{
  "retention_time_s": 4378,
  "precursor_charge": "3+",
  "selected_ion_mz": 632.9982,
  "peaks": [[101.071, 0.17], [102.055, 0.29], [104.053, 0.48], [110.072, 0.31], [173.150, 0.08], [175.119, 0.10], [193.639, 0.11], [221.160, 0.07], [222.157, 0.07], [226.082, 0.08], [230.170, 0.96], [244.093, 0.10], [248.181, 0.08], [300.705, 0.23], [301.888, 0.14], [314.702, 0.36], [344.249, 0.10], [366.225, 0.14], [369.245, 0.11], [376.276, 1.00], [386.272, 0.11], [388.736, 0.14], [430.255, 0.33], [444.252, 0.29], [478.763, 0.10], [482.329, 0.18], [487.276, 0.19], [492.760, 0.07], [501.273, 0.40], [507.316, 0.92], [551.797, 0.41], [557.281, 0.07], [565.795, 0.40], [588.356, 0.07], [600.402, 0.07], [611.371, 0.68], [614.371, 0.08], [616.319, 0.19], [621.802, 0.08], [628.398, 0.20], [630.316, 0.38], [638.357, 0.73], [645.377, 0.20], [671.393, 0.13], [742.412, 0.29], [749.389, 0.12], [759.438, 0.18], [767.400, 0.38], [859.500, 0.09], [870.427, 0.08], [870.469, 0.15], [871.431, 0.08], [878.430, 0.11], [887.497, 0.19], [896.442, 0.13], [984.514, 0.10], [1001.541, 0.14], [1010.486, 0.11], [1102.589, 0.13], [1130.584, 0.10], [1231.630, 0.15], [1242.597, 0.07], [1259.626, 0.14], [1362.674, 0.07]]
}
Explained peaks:
- y1, 376.276
- y2, 507.316
- y3, 638.357
- y4, 767.400
- y5, 896.442
- y6, 1010.486
- b1, 386.272
- b1²⁺, 193.639
- b3, 628.398
- b3²⁺, 314.702
- b4, 759.438
- b5, 887.497
- b5²⁺, 444.252
- b6, 1001.541
- b6²⁺, 501.273
- b7, 1130.584
- b7²⁺, 565.795
- b8, 1259.626
- b8²⁺, 630.316
- y4-H2O, 749.389
- y5-H2O, 878.430
- b2-NH3, 482.329
- b3-NH3, 611.371
- b4-NH3, 742.412
- b5-NH3, 870.469
- b6-NH3, 984.514
- b6-NH3²⁺, 492.760
- b7-NH3²⁺, 557.281
- b8-NH3, 1242.597
- b8-NH3²⁺, 621.802
- a3, 600.402
- a5, 859.500
- a7, 1102.589
- a8, 1231.630
- int NE-H2O, 226.082
- int NE, 244.093
- immonium Q, 101.071
- immonium E, 102.055
- immonium M, 104.053
- cleaved tag, 230.170
Putative peptide: (+229.16)-RLEMQNEEMMK(+229.16)
Chance of being right: 99%
Elemental formula: C73[13C]8H139N19[15N]2O24S3; Calculated mass: 1895.9673 Da; Error: +2.9 ppm; Explained intensity: 75%; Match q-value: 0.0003; Order not fixed by the main ion series: L2-E3

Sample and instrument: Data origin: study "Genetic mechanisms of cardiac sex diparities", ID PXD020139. Sample source (organism): Mus musculus. The sample: material: heart; mixed conditions: sexes and strains or genotypes in one TMT set; fraction: 3. Cleaved with trypsin. For these measurements the instrument was Q Exactive HF and fragmentation was done by HCD.